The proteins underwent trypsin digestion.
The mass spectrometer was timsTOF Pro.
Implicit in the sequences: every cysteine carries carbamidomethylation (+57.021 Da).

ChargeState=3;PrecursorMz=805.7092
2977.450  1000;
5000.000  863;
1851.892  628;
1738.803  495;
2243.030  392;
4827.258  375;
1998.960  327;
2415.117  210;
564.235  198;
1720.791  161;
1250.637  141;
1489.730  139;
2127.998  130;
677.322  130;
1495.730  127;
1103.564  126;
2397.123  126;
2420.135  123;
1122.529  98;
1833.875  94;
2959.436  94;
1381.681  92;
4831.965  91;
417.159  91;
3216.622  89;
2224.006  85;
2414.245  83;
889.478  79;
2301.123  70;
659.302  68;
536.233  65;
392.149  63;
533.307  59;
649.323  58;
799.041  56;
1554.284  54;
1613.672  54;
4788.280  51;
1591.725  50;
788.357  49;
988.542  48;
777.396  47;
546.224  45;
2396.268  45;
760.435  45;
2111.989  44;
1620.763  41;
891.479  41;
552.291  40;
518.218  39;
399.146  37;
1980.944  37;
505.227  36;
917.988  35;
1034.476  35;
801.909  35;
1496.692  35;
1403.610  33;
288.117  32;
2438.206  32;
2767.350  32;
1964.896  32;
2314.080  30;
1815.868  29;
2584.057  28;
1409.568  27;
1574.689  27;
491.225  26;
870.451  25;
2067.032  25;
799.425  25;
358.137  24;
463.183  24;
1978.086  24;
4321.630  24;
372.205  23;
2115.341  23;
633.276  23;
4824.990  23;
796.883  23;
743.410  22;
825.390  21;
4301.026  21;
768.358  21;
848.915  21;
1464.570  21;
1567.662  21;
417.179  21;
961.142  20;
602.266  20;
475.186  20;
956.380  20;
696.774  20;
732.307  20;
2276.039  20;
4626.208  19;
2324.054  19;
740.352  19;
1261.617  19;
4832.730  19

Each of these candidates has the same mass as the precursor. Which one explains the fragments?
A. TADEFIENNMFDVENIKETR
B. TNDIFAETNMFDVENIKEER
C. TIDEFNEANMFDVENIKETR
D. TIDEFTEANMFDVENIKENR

Option: A; peptide: TADEFIENNMFDVENIKETR.

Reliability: 0.99
Fragment ions:
m/z 533.307: y4
m/z 760.435: y6
m/z 889.478: y7
m/z 988.542: y8
m/z 1103.564: y9
m/z 552.291: y9++
m/z 1250.637: y10
m/z 1381.681: y11
m/z 1495.730: y12
m/z 1738.803: y14
m/z 1851.892: y15
m/z 1998.960: y16
m/z 2127.998: y17
m/z 2243.030: y18
m/z 2314.080: y19
m/z 288.117: b3
m/z 417.159: b4
m/z 564.235: b5
m/z 677.322: b6
m/z 743.410: y6-NH3
m/z 372.205: y6-NH3++
m/z 1591.725: y13-H2O
m/z 796.883: y13-NH3++
m/z 1720.791: y14-H2O
m/z 1833.875: y15-H2O
m/z 1980.944: y16-H2O
m/z 399.146: b4-H2O
m/z 546.224: b5-H2O
m/z 659.302: b6-H2O
m/z 788.357: b7-H2O
m/z 1409.568: b12-H2O
m/z 2224.006: b19-NH3
m/z 536.233: a5
m/z 649.323: a6
m/z 2415.117: precursor
m/z 358.137: internal-ENN
m/z 392.149: internal-DEF
m/z 463.183: internal-ADEF
m/z 505.227: internal-DEFI